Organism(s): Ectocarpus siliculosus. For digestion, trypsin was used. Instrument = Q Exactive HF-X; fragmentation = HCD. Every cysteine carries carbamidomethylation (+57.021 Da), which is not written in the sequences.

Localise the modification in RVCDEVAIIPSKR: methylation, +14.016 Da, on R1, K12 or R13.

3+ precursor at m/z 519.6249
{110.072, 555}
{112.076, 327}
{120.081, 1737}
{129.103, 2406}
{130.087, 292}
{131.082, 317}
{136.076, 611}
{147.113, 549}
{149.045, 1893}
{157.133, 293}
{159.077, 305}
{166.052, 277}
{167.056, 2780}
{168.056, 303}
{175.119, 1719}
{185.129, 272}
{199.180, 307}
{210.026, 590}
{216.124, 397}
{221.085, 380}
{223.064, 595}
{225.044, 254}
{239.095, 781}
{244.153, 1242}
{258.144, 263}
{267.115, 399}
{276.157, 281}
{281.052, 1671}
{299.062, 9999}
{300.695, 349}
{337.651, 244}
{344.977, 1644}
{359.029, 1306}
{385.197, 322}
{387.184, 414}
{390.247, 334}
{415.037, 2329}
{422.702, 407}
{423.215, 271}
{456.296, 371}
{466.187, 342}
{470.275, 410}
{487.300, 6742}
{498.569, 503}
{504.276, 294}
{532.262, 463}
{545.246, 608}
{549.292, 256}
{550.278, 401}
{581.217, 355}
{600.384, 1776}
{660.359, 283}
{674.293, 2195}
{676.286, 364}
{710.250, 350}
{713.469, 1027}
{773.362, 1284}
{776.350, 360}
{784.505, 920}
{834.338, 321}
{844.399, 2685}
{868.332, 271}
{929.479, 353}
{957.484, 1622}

What is seen for y4+ at 487.300, b5+ at 674.293 and b7+ at 844.399 fits R1 and does not fit K12. Judged by y4+ at 487.300, b5+ at 674.293 and b7+ at 844.399, the fit is to R1 and not to R13. The modification lies on R1, hence R(me)VCDEVAIIPSKR.

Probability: 0.99
Fragment assignments: 175.119 (y1+); 390.247 (y3+); 487.300 (y4+); 244.153 (y4++); 600.384 (y5+); 300.695 (y5++); 713.469 (y6+); 784.505 (y7+); 545.246 (b4+); 674.293 (b5+); 337.651 (b5++); 773.362 (b6+); 387.184 (b6++); 844.399 (b7+); 422.702 (b7++); 957.484 (b8+); 470.275 (y4-NH3+)